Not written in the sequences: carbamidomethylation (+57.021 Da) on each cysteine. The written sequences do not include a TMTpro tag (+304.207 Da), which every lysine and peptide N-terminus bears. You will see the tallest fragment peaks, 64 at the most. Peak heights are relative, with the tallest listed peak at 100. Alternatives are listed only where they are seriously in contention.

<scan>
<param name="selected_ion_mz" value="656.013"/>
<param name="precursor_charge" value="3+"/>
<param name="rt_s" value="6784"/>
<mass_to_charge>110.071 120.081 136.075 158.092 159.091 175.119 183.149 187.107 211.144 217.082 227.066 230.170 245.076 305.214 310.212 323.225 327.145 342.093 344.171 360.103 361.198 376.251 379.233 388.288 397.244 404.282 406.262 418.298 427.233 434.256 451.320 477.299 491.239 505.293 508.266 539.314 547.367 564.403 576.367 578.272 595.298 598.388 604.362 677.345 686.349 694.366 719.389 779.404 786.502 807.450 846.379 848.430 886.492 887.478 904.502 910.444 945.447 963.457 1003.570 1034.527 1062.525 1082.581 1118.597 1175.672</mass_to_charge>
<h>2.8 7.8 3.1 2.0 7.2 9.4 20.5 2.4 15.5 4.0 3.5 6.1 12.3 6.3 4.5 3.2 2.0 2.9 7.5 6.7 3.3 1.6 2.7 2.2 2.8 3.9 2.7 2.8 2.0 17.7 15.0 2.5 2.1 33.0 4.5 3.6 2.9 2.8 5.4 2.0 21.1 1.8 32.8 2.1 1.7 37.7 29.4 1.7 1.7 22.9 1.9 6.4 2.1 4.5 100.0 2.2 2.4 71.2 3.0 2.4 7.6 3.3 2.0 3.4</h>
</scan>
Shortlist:
1. EAVDEDVPLVSFWR	high
Calculated mass: 1965.0168 Da
Share of listed intensity explained: 88%
Bonds covered: 13 of 13
Measured neutral mass: 1965.017 Da
Identified fragments: 904.502 (y7); 963.457 (b6); 694.366 (y5); 505.293 (b2); 604.362 (b3); 719.389 (b4); 807.450 (y6); 595.298 (y4); 183.149 (PL-CO internal); 434.256 (b1); 211.144 (PL internal); 245.076 (DE internal); 175.119 (y1); 120.081 (immonium F); 1062.525 (b7); 344.171 (y2-NH3); 159.091 (immonium W); 360.103 (DED internal); 848.430 (b5); 305.214 (cleaved tag); 576.367 (a3); 887.478 (y7-NH3); 508.266 (y3); 310.212 (VPL internal); 217.082 (DE-CO internal); 227.066 (DE-H2O internal); 361.198 (y2); 1003.570 (y8); 342.093 (DED-H2O internal); 397.244 (PLVS internal); 406.262 (a1); 477.299 (a2); 187.107 (VS internal); 1034.527 (a7); 945.447 (b6-H2O); 491.239 (y3-NH3); 886.492 (y7-H2O); 677.345 (y5-NH3); 1118.597 (y9); 578.272 (y4-NH3); 158.092 (y1-NH3)

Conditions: Sample origin: Mus musculus. Conditions of this sample: material: chondrocytes; extract: total protein (unenriched); fraction: 12. The proteins underwent trypsin digestion. Analysis was carried out on Orbitrap Fusion Lumos.